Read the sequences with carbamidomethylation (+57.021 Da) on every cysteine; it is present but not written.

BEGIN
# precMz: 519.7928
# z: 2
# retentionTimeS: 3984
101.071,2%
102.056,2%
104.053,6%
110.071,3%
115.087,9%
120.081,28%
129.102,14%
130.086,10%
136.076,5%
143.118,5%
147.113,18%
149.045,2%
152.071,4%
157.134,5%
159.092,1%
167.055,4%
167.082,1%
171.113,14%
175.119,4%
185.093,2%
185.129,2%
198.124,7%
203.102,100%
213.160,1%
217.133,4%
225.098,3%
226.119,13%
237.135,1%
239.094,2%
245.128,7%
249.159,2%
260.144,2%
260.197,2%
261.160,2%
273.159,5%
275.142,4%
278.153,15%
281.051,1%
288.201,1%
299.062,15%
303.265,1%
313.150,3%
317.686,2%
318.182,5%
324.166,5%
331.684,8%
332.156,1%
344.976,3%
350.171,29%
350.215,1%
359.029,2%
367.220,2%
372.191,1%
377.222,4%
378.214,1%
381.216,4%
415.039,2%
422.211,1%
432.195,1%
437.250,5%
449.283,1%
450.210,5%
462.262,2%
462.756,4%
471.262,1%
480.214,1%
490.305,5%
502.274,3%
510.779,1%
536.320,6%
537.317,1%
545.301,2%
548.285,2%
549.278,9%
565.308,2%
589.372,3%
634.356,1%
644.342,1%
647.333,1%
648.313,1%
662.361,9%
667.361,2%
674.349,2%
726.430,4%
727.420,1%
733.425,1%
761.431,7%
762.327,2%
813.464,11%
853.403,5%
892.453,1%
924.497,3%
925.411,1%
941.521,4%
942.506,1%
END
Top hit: PQSHVLVMK
Assignment confidence: 0.99
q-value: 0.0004; Source protein: Sodium/potassium-transporting ATPase subunit alpha-2 (ATP1A2, P50993); Residues: 497-505; Taxon: Homo sapiens
Matched peaks: {"147.113": "y1", "278.153": "y2", "377.222": "y3", "490.305": "y4", "589.372": "y5", "726.430": "y6", "813.464": "y7", "941.521": "y8", "471.262": "y8^2", "226.119": "b2", "313.150": "b3", "450.210": "b4", "549.278": "b5", "275.142": "b5^2", "662.361": "b6", "331.684": "b6^2", "761.431": "b7", "381.216": "b7^2", "129.102": "y1-H2O", "130.086": "y1-NH3", "260.144": "y2-H2O", "924.497": "y8-NH3", "462.262": "y8-H2O^2", "462.756": "y8-NH3^2", "432.195": "b4-H2O", "198.124": "a2", "422.211": "a4", "324.166": "int SHV", "437.250": "int SHVL", "449.283": "int HVLV", "101.071": "immonium Q", "104.053": "immonium M", "110.071": "immonium H"}

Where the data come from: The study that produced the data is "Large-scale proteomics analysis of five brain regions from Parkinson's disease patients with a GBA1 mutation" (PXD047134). This one is from Homo sapiens. Recorded for this sample: material: brain tissue; clinical group: control. Peptides were generated by digestion with trypsin. The peptide ions were fragmented by HCD; the mass spectrometer was Q Exactive HF.